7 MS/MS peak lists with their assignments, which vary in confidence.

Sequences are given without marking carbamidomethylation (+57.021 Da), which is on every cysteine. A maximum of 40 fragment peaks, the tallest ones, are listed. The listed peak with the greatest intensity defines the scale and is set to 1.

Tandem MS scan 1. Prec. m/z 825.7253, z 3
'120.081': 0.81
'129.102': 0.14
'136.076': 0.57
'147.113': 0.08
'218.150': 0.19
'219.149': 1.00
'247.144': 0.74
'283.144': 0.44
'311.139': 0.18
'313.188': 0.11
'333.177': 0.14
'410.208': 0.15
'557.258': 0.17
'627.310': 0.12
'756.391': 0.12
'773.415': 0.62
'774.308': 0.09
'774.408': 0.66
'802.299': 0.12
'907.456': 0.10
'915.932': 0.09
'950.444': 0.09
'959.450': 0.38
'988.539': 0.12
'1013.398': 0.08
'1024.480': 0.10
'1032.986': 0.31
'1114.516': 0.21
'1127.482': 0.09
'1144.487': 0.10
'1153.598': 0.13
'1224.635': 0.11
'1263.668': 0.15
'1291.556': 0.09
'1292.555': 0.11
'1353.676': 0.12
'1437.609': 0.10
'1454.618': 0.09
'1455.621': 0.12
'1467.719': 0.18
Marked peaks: y1+ +K at 147.113, y2+ +A at 218.150, y3+ +N(deam) at 333.177, y7+ at 774.408, y9+ +TI at 988.539, y11+ +FQ at 1263.668, y16++ at 915.932, y17++ +S at 959.450, y18++ +F at 1032.986, y19++ +Y at 1114.516, b2+ +VF at 247.144, b3+ +Y at 410.208, y1-H2O+ at 129.102, y7-H2O+ at 756.391, y17-H2O++ at 950.444, y18-NH3++ at 1024.480, a2+ at 219.149, internal FY-CO at 283.144, internal FY at 311.139, internal PSK at 313.188, internal PSKEN(deam) at 557.258, imm. F at 120.081, imm. Y at 136.076
Suggested sequence: VFYFSEEDGHFQTIPSKEN(deam)AK picked at isotope +1 (0.99)
PTMs: deamidation on N19
Calculated monoisotopic mass: 2473.1438 Da
Matched intensity: 75%
Observed mass: 2474.154 Da (M+1 peak)

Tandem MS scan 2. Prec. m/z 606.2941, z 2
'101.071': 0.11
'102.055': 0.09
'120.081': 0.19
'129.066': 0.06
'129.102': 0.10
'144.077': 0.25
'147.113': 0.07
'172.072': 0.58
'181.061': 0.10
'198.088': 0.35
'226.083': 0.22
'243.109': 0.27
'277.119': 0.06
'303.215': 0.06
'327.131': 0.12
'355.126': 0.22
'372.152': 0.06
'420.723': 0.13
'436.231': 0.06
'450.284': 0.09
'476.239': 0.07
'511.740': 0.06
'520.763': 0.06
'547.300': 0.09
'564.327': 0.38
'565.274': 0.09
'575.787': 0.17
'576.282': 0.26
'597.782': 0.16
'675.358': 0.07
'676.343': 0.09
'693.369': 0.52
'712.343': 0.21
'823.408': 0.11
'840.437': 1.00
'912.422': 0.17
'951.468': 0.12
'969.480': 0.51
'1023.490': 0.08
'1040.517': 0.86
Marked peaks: y1+ +K at 147.113, y2+ +R at 303.215, y3+ +F at 450.284, y4+ +N at 564.327, y5+ +E at 693.369, y6+ +F at 840.437, y6++ at 420.723, y7+ +E at 969.480, y8+ +A at 1040.517, y8++ at 520.763, y1-H2O+ at 129.102, y4-NH3+ at 547.300, y5-H2O+ at 675.358, y5-NH3+ at 676.343, y6-NH3+ at 823.408, y7-H2O+ at 951.468, y7-H2O++ at 476.239, y8-NH3+ at 1023.490, precursor-NH3++ at 597.782, internal EF at 277.119, imm. E at 102.055, imm. F at 120.081
Suggested sequence: (ac)-Q(deam)AEFENFRK (0.70) or (ac)-QAEFENFRK picked at isotope +1 (0.20)
Observed mass: 1210.574 Da

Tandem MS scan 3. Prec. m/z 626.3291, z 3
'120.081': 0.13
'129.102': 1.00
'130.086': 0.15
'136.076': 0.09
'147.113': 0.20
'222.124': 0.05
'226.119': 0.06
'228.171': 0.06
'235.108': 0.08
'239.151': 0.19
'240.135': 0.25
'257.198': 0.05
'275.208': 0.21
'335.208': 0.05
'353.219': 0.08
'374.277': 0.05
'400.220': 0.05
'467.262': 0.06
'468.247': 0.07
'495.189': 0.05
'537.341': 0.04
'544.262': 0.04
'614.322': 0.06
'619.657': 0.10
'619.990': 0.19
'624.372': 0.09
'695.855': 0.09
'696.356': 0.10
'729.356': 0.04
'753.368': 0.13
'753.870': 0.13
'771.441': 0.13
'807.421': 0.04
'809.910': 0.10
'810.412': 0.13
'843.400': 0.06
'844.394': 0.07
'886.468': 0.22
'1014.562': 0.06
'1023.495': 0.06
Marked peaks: no ion series assigned
Suggested sequence: unidentified
Observed mass: 1875.965 Da

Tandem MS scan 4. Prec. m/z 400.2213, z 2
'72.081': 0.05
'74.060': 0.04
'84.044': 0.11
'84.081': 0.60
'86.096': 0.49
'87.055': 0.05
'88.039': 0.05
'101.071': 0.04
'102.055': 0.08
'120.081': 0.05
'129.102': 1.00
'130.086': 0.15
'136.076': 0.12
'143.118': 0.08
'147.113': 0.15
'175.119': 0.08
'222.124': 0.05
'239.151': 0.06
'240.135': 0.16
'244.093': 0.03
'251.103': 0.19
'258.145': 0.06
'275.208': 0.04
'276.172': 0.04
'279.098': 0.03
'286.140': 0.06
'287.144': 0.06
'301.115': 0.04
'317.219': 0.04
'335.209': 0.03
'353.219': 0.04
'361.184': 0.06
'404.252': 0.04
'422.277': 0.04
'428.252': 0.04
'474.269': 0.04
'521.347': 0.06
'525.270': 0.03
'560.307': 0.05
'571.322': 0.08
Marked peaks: y1+ +R at 175.119, y5+ at 560.307, b2+ +(pyro)-EK at 240.135, b3+ +I at 353.219, b2-H2O+ at 222.124, b3-H2O+ at 335.209, a1+ at 84.044, imm. K-NH3 at 84.081, imm. L/I at 86.096, imm. N at 87.055, imm. E at 102.055
Suggested sequence: (pyro)-EKINASR (0.90)
PTMs: cyclisation to pyroglutamate on the N-terminus
Calculated monoisotopic mass: 798.4348 Da
Matched intensity: 39%
Observed mass: 798.428 Da

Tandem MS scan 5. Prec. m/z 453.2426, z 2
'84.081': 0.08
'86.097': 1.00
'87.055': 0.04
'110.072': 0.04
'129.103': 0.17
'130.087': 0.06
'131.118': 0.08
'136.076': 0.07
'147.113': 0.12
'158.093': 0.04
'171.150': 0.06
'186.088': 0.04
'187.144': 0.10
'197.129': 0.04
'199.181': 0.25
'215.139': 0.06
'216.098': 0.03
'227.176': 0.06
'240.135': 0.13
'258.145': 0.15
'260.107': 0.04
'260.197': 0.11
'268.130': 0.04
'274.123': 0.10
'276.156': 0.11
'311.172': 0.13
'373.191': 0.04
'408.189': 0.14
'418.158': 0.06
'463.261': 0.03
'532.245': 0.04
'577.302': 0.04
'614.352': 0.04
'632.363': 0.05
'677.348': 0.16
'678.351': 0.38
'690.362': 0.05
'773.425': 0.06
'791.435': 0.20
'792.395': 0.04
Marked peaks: no ion series assigned
Suggested sequence: unidentified
Observed mass: 904.471 Da

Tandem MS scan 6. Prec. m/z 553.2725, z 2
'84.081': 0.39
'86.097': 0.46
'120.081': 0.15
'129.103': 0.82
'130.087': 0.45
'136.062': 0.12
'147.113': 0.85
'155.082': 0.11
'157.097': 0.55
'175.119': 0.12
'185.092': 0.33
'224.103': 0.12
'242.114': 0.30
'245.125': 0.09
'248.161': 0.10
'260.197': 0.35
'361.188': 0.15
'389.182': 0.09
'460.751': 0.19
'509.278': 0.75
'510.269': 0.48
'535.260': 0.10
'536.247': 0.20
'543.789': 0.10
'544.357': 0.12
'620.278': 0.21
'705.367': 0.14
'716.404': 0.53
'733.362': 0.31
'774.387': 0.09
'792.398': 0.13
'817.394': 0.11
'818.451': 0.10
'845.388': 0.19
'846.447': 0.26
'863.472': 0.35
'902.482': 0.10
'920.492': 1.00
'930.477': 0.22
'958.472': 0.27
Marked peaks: no ion series assigned
Suggested sequence: unidentified
Observed mass: 1104.530 Da

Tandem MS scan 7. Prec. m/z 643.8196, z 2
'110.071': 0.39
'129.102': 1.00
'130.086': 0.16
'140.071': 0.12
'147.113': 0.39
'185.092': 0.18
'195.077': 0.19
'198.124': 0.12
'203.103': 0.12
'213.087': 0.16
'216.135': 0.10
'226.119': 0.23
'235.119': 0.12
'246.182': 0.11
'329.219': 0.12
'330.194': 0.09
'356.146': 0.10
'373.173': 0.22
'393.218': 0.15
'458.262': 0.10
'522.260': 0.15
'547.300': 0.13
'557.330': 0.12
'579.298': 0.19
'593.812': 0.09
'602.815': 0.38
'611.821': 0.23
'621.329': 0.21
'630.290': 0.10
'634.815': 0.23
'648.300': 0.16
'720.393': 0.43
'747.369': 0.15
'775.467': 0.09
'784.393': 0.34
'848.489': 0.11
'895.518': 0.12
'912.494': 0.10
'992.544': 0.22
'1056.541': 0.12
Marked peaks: y1+ +K at 147.113, y2+ +V at 246.182, y3+ +M(ox) at 393.218, y4+ +E at 522.260, y5+ +V at 621.329, y6+ +Y at 784.393, y7+ +K at 912.494, y9+ +GS at 1056.541, y10++ +T at 579.298, y1-H2O+ at 129.102, y1-NH3+ at 130.086, y3-CH4SO+ at 329.219, y4-CH4SO+ at 458.262, y5-CH4SO+ at 557.330, y6-CH4SO+ at 720.393, y7-CH4SO+ at 848.489, y9-CH4SO+ at 992.544, y10-CH4SO++ at 547.300, b2-H2O+ at 213.087, b6-H2O+ at 648.300, b7-H2O+ at 747.369, a2+ at 203.103, precursor-CH4SO++ at 611.821, precursor-H2O++ at 634.815
Suggested sequence: ETGSKYVEM(ox)VK (0.99)
PTMs: oxidation on M9
Calculated monoisotopic mass: 1285.6224 Da
Matched intensity: 67%
Observed mass: 1285.625 Da

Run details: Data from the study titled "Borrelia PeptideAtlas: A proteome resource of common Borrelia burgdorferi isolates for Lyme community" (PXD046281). Material from Borreliella burgdorferi was analysed. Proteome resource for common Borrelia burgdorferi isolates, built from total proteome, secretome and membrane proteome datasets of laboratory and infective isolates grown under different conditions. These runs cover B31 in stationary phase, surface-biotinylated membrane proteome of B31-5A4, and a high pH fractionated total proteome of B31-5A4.